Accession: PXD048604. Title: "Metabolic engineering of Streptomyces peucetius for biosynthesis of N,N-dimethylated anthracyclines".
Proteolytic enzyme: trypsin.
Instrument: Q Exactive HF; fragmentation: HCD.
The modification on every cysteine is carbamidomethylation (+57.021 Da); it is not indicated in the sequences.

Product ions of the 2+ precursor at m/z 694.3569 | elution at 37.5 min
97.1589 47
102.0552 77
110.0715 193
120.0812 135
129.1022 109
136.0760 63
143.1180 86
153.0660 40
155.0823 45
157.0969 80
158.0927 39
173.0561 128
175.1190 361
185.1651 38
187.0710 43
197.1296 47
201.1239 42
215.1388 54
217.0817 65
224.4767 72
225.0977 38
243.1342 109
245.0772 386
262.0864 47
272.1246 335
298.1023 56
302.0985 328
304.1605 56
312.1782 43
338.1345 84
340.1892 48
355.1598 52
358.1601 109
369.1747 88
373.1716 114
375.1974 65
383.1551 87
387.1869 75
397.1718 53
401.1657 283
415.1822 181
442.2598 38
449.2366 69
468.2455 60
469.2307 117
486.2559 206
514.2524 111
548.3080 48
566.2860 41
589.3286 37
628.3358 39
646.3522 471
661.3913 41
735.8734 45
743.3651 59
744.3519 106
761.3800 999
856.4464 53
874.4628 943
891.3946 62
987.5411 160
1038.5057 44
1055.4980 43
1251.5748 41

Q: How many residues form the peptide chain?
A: Peptide length = 13 residues.

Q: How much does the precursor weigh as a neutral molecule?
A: Multiplying (m/z − 1.00728) by 2 gives a neutral mass of 1386.699 Da.

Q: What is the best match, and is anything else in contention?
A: VGDEIIN[Deamidated]GTIAER (secure)

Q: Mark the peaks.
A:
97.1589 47 unknown
102.0552 77 imm E
110.0715 193 unknown
120.0812 135 unknown
129.1022 109 a2
136.0760 63 unknown
143.1180 86 unknown
153.0660 40 unknown
155.0823 45 unknown
157.0969 80 b2
158.0927 39 y1-NH3
173.0561 128 int(GD)
175.1190 361 y1
185.1651 38 unknown
187.0710 43 unknown
197.1296 47 int(TI-H2O)
201.1239 42 unknown
215.1388 54 int(TI)
217.0817 65 int(DE-CO)
224.4767 72 unknown
225.0977 38 unknown
243.1342 109 int(EI)
245.0772 386 int(DE)
262.0864 47 unknown
272.1246 335 b3
298.1023 56 unknown
302.0985 328 int(GDE)
304.1605 56 y2
312.1782 43 unknown
338.1345 84 unknown
340.1892 48 unknown
355.1598 52 unknown
358.1601 109 int(DEI)
369.1747 88 unknown
373.1716 114 a4
375.1974 65 y3
383.1551 87 b4-H2O
387.1869 75 int(IN[Deamidated]GT)
397.1718 53 unknown
401.1657 283 b4
415.1822 181 int(GDEI)
442.2598 38 unknown
449.2366 69 unknown
468.2455 60 unknown
469.2307 117 unknown
486.2559 206 a5
514.2524 111 b5
548.3080 48 unknown
566.2860 41 unknown
589.3286 37 y5
628.3358 39 y6-H2O
646.3522 471 y6
661.3913 41 unknown
735.8734 45 unknown
743.3651 59 y7-H2O
744.3519 106 y7-NH3
761.3800 999 y7
856.4464 53 y8-H2O
874.4628 943 y8
891.3946 62 unknown
987.5411 160 y9
1038.5057 44 unknown
1055.4980 43 unknown
1251.5748 41 unknown

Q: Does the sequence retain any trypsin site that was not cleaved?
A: Count: 0.